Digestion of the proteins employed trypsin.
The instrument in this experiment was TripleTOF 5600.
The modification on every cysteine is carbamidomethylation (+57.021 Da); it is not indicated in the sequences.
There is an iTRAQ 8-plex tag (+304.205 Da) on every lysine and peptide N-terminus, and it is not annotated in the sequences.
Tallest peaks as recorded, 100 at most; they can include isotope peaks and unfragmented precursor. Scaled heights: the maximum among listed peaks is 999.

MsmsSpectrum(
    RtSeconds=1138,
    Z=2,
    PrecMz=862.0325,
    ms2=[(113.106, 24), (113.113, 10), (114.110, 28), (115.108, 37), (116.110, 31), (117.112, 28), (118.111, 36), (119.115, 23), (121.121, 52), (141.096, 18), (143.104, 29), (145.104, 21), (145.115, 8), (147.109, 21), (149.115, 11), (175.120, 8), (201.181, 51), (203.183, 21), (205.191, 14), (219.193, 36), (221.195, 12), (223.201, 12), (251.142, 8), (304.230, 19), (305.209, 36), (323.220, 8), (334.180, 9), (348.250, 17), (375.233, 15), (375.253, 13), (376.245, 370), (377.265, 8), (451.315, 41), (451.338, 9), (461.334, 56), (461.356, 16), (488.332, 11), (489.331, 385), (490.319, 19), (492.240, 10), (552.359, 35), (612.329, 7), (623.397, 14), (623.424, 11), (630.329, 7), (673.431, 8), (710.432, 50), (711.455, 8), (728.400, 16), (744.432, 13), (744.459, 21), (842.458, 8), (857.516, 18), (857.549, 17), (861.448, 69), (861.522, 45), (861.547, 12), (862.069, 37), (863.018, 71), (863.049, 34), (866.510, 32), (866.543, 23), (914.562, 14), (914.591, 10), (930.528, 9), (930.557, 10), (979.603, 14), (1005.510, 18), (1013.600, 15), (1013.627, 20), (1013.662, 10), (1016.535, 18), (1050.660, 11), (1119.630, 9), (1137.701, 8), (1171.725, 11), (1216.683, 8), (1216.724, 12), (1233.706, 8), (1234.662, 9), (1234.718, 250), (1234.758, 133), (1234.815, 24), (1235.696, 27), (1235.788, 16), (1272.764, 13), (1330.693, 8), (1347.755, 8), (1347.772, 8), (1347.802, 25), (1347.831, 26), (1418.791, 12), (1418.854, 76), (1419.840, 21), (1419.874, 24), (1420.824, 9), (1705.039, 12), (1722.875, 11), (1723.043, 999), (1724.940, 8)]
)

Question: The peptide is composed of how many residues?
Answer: Its length is 12 residues.

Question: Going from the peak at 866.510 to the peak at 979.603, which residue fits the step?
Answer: The step is 113.093; leucine or isoleucine (L/I) has residue mass 113.084 and matches it.

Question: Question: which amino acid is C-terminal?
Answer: K = lysine.

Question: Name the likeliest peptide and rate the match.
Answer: AIPSALGVSATK
Probability: 99%
Alternatives: none close

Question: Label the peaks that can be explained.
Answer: [(1723.04, "parent"), (489.33, "b2"), (376.25, "b1"), (1234.72, "y10"), (461.33, "a2"), (121.12, "reporter"), (710.43, "y4"), (451.32, "y1"), (115.11, "reporter"), (118.11, "reporter"), (305.21, "whole tag"), (552.36, "y2"), (866.51, "y6"), (116.11, "reporter"), (117.11, "reporter"), (114.11, "reporter"), (1347.80, "y11"), (113.11, "reporter"), (119.12, "reporter"), (744.46, "b5"), (1013.63, "b8"), (348.25, "a1"), (857.55, "b6"), (979.60, "y7"), (914.56, "b7"), (623.40, "y3"), (1272.76, "b11"), (1216.72, "y10-H2O"), (1050.66, "y8"), (113.11, "reporter")]